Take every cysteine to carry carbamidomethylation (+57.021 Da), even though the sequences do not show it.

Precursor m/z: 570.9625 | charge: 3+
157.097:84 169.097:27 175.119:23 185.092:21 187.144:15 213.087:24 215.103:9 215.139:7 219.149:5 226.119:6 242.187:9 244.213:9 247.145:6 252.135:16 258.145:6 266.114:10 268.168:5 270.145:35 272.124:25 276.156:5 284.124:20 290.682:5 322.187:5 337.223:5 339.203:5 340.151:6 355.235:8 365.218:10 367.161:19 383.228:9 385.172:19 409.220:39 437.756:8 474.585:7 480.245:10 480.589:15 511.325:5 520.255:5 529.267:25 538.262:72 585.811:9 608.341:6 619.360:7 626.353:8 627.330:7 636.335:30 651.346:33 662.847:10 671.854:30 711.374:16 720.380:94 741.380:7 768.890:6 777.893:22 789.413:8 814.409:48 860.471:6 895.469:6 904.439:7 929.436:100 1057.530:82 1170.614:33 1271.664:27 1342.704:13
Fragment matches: 175.119 y1 +R; 322.187 y2 +F; 409.220 y3 +S; 538.262 y4 +E; 651.346 y5 +I; 814.409 y6 +Y; 929.436 y7 +D; 1057.530 y8 +K; 529.267 y8^2+; 1170.614 y9 +L; 585.811 y9^2+; 1271.664 y10 +T; 636.335 y10^2+; 1342.704 y11 +A; 671.854 y11^2+; 720.380 y12^2+ +P; 480.589 y12^3+; 777.893 y13^2+ +D; 157.097 b2 +GV; 272.124 b3 +D; 520.255 y4-H2O; 627.330 y10-H2O^2+; 662.847 y11-H2O^2+; 711.374 y12-H2O^2+; 169.097 internal-PA; 185.092 internal-DP-CO; 187.144 internal-TL-CO; 213.087 internal-DP; 215.103 internal-VD; 215.139 internal-TL; 242.187 internal-LK; 252.135 internal-PAT-H2O; 270.145 internal-PAT; 284.124 internal-DPA; 383.228 internal-PATL; 385.172 internal-DPAT; 511.325 internal-PATLK; 626.353 internal-PATLKD
Potential peptides:
1. GVDPATLKDYIESFR, confident, 99%
Elemental formula: C77H119N19O25
Share of listed intensity explained: 85%
Backbone bonds with an ion: 13 of 14
Protein: aspartate--tRNA ligase (EHI_175050, C4LZN0)
Protein's organism: Entamoeba histolytica
Measured neutral mass: 1709.866 Da
Residues the ladder does not order: G1-V2

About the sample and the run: The sample derives from Entamoeba histolytica HM-1:IMSS. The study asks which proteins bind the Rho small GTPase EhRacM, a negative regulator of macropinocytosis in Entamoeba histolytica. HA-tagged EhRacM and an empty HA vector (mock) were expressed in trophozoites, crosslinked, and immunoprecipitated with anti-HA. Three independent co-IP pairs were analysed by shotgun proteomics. Sample details: strain: HM-1:IMSS; material: trophozoites; genotype: HA-EhRacM overexpression; treatment: DSP crosslinking; medium: BIS medium; extract: anti-HA co-immunoprecipitation eluate. Proteins were subjected to digestion with trypsin. Spectra from Orbitrap Fusion Lumos.